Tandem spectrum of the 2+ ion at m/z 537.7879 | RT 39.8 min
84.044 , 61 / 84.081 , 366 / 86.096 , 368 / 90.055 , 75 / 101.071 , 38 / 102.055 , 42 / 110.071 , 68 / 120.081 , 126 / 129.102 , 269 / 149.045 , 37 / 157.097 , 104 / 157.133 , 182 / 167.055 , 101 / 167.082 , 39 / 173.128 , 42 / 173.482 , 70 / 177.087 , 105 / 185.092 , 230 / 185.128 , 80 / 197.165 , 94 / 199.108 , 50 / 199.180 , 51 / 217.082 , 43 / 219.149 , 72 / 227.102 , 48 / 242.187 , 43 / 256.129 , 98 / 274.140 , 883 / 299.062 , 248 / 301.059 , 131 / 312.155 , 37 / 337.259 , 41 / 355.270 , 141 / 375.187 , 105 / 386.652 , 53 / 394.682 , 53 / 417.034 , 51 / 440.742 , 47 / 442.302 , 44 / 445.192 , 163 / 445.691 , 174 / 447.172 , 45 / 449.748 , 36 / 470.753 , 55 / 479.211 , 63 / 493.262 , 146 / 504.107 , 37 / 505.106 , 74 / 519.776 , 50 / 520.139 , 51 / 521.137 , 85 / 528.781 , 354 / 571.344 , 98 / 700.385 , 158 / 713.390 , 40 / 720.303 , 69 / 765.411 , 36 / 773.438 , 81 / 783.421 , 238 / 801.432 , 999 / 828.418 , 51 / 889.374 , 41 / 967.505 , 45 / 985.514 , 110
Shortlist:
- KLLSEETPSA 0.99
PTMs: none | Error: +0.7 ppm | Share of listed intensity explained: 65% | Bonds covered: 8 of 9 | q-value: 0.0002 | Species: Homo sapiens | Measured neutral mass: 1073.561 Da | Stretches of unproven order: K1-L2
Peak annotations:
mz,ion
90.055,y1
177.087,y2
274.140,y3
375.187,y4
720.303,y7
242.187,b2
355.270,b3
442.302,b4
571.344,b5
700.385,b6
801.432,b7
449.748,b8^2+
985.514,b9
493.262,b9^2+
256.129,y3-18
337.259,b3-18
783.421,b7-18
440.742,b8-18^2+
967.505,b9-18
773.438,a7
528.781,prec-18^2+
157.097,int. PS-28
167.082,int. PS-18
185.092,int. PS
199.108,int. TP
217.082,int. SE
447.172,int. SEET
84.044,immonium E-18
84.081,immonium K-17
86.096,immonium L/I
102.055,immonium E

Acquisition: The sample originates from Homo sapiens. Conditions of this sample: run type: fraction series; strain: SK-N-MC expressing HLA-A*02:01; material: cells; health: Ewing sarcoma; treatment: interferon gamma; dose: 100 IU/mL; time: 24 h; extract: HLA class I peptides (bb7.2 immunoprecipitation); fraction: 3. These peptides were analyzed without prior protease digestion. Instrument: Orbitrap Fusion (fragmentation by HCD).